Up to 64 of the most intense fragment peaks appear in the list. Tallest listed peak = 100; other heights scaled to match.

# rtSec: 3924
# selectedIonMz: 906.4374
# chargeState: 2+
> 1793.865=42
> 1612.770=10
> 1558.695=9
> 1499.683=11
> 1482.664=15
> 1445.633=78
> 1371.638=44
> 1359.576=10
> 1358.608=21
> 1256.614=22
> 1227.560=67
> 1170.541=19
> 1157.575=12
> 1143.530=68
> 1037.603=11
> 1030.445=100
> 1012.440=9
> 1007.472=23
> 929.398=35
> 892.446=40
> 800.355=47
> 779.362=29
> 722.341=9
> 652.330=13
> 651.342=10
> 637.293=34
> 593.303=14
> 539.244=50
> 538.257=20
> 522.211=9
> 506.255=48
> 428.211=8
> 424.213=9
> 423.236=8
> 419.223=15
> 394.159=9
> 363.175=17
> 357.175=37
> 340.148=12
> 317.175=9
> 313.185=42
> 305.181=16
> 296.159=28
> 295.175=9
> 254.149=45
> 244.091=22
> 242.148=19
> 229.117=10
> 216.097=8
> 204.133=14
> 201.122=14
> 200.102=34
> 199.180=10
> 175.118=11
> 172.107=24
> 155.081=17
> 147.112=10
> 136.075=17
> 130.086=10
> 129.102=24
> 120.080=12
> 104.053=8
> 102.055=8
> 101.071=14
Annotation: 147.112 is y1 +K, 204.133 is y2 +G, 305.181 is y3 +T, 419.223 is y4 +N, 506.255 is y5 +S, 637.293 is y6 +M, 800.355 is y7 +Y, 929.398 is y8 +E, 1030.445 is y9 +T, 1143.530 is y10 +L, 1256.614 is y11 +L, 1371.638 is y12 +D, 1612.770 is y14 +LQ, 200.102 is b2 +QA, 313.185 is b3 +L, 129.102 is y1-18, 130.086 is y1-17, 1012.440 is y9-18, 1482.664 is y13-17, 295.175 is b3-18, 296.159 is b3-17, 423.236 is b4-18, 424.213 is b4-17, 538.257 is b5-18, 539.244 is b5-17, 651.342 is b6-18, 652.330 is b6-17, 1157.575 is b10-18, 101.071 is a1, 172.107 is a2, 201.122 is DL-28 internal, 216.097 is NT internal, 229.117 is DL internal, 242.148 is LQ internal, 244.091 is QD internal, 357.175 is LQD internal, 394.159 is TEY internal, 428.211 is ALQD internal, 102.055 is immonium E, 104.053 is immonium M, 136.075 is immonium Y
Sequence: QALQDLLTEYMSNTGK (very likely)
Mods: none
Chemical formula: C77H126N20O28S
Calculated mass: 1810.8771 Da
From protein: Catenin alpha-3 (Ctnna3, Q65CL1)
Protein's organism: Mus musculus
Measured neutral mass: 1810.860 Da

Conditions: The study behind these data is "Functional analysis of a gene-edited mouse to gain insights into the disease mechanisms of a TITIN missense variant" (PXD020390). Organism: Mus musculus. The sample: material: heart. Digestion: trypsin. These spectra were measured on Q Exactive.